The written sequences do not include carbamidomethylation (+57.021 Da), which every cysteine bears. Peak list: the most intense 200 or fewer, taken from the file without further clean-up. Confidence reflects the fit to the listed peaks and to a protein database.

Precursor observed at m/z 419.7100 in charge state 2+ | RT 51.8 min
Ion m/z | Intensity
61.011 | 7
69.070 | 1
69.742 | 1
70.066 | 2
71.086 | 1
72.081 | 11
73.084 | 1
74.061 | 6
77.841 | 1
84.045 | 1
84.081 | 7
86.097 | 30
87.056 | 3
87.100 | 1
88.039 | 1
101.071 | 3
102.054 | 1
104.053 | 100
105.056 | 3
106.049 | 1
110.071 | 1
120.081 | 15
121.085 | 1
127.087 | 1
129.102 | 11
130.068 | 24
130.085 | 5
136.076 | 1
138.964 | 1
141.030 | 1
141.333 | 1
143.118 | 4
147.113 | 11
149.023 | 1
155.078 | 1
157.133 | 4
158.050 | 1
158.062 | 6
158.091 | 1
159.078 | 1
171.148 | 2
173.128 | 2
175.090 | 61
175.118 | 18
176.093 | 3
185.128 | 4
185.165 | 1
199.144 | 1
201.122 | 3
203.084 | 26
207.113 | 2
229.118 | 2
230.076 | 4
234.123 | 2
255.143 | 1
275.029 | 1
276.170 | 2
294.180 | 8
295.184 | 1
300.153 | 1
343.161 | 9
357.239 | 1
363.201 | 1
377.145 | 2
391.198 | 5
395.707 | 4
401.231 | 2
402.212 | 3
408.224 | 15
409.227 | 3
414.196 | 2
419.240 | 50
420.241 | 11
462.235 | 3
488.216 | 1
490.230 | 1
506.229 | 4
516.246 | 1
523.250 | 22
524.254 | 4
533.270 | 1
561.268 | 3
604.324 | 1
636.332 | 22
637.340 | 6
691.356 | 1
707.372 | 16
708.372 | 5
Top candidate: MAIDNFK
Est. probability: 0.99
Modifications: none | Molecular formula: C37H59N9O11S | Calculated mass: 837.4055 Da | Bonds covered: 6 of 6 | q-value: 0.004
Annotated peaks:
84.081	imm K-17
86.097	imm L/I
87.056	imm N
87.100	imm L/I 13C
88.039	imm D
104.053	imm M
105.056	imm M 13C
120.081	imm F
121.085	imm F 13C
129.102	y1-18
130.085	y1-17
147.113	y1
157.133	internal AI-28
175.090	a2
176.093	a2 13C
185.128	internal AI
201.122	internal ID-28
203.084	b2
229.118	internal ID
230.076	internal DN
276.170	y2-18
294.180	y2
295.184	y2 13C
300.153	internal AID
343.161	internal IDN
377.145	internal DNF
391.198	y3-17
408.224	y3
409.227	y3 13C
414.196	internal AIDN
490.230	internal IDNF
506.229	y4-17
523.250	y4
524.254	y4 13C
636.332	y5
637.340	y5 13C
707.372	y6
708.372	y6 13C

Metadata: Cleaved with trypsin.